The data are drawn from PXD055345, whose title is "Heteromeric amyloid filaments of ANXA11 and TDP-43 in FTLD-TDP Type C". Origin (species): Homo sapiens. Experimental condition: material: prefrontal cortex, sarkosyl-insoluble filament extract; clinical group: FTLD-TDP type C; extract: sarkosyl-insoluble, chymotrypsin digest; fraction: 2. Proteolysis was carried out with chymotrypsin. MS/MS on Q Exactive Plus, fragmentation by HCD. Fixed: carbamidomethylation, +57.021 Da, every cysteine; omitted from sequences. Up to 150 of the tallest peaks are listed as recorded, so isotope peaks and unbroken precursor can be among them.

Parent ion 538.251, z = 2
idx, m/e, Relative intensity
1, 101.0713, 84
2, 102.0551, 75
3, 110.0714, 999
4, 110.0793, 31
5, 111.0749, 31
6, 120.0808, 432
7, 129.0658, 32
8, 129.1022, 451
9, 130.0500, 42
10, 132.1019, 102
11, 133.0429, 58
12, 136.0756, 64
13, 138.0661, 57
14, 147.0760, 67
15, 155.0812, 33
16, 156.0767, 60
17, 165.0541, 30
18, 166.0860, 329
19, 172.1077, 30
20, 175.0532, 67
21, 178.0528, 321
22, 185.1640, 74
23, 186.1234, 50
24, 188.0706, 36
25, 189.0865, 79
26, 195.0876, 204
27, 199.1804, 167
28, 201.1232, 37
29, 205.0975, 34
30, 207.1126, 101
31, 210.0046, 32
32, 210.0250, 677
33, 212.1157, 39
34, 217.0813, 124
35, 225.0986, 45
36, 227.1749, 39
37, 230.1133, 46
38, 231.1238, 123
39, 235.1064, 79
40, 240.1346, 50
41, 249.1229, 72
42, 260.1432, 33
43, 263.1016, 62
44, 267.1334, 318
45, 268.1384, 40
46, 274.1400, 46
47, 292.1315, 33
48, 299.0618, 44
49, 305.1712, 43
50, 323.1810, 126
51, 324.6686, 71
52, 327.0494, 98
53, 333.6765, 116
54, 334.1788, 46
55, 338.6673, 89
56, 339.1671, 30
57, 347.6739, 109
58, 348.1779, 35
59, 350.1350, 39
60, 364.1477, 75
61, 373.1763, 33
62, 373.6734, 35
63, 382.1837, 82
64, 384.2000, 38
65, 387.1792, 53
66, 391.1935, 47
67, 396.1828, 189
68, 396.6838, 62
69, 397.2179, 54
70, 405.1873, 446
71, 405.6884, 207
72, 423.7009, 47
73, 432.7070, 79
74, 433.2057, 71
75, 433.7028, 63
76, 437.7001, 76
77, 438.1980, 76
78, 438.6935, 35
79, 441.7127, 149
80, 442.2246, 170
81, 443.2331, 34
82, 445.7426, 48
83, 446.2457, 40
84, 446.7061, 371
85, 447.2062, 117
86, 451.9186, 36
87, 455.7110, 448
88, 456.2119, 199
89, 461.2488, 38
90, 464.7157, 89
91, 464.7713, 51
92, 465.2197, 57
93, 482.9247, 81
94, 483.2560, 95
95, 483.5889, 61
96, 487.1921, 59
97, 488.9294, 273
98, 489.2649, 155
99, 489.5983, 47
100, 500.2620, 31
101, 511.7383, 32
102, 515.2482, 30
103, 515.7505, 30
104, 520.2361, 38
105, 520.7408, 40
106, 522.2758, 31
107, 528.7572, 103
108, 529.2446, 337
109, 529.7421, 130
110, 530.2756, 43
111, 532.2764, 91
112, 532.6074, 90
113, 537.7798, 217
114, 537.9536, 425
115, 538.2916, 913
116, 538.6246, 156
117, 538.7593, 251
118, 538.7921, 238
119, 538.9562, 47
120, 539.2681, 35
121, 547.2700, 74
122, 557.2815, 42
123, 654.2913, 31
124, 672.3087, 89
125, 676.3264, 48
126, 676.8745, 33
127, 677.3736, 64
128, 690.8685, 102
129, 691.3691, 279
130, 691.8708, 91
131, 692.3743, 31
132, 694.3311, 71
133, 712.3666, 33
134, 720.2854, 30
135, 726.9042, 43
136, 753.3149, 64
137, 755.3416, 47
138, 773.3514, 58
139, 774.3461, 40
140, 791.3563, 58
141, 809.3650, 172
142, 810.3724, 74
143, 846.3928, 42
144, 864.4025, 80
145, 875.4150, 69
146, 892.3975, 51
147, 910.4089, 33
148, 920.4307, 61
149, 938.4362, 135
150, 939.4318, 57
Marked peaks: 166.0860 (y1+), 267.1334 (y2+), 753.3149 (y6+), 938.4362 (y8+), 195.0876 (b2+), 323.1810 (b3+), 547.2700 (b5+), 274.1400 (b5++), 347.6739 (b6++), 809.3650 (b7+), 405.1873 (b7++), 910.4089 (b8+), 455.7110 (b8++), 249.1229 (y2-H2O+), 364.1477 (y3-H2O+), 920.4307 (y8-H2O+), 305.1712 (b3-H2O+), 442.2246 (b4-H2O+), 676.3264 (b6-H2O+), 338.6673 (b6-H2O++), 791.3563 (b7-H2O+), 396.1828 (b7-H2O++), 892.3975 (b8-H2O+), 446.7061 (b8-H2O++), 529.2446 (prec-H2O++), 186.1234 (int GK), 189.0865 (int DT-CO), 207.1126 (int SF-CO), 217.0813 (int DT), 225.0986 (int HS), 235.1064 (int SF), 263.1016 (int FD), 350.1350 (int SFD), 487.1921 (int HSFD), 500.2620 (int KHSF), 110.0714 (immonium H), 120.0808 (immonium F), 111.0749 (immonium H 13C), 268.1384 (y2+ 13C), 339.1671 (b6-H2O++ 13C), 348.1779 (b6++ 13C), 396.6838 (b7-H2O++ 13C), 405.6884 (b7++ 13C), 447.2062 (b8-H2O++ 13C), 456.2119 (b8++ 13C), 529.7421 (prec-H2O++ 13C), 810.3724 (b7+ 13C), 939.4318 (y8+ 13C)
Likeliest peptide: HGKHSFDTF, probability 99%
Theoretical neutral mass: 1074.4883 Da; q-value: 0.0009; Residues whose order the peaks leave open: H4-S5